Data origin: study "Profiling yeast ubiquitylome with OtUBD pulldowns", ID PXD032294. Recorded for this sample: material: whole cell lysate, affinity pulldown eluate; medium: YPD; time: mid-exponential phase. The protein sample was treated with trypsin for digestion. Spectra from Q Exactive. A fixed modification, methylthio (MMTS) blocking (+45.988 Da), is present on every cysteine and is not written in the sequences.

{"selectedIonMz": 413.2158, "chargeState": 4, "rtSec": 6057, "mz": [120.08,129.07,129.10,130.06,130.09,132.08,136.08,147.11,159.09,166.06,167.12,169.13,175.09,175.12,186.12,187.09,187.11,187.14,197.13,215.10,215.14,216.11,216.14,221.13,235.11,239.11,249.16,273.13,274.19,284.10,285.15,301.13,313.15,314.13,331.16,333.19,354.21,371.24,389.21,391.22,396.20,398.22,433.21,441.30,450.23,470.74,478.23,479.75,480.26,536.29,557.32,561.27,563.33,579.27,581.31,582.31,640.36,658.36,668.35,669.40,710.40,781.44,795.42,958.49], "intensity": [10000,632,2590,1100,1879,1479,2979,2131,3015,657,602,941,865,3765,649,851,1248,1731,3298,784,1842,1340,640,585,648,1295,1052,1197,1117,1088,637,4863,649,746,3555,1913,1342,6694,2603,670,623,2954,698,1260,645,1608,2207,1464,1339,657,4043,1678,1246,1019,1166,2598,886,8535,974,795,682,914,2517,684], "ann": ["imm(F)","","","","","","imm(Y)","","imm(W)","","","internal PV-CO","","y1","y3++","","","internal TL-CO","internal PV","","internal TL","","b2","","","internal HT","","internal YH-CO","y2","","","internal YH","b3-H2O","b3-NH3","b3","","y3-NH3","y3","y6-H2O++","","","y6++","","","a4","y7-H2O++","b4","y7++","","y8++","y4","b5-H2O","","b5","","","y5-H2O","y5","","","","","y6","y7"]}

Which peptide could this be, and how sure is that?
KSDFTLYHTWPVR
Est. probability: 99%

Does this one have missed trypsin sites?
The chain stayed uncut after K1, which makes 1.

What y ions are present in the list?
y1, y2, y3, y4, y5, y6, y7 and y8.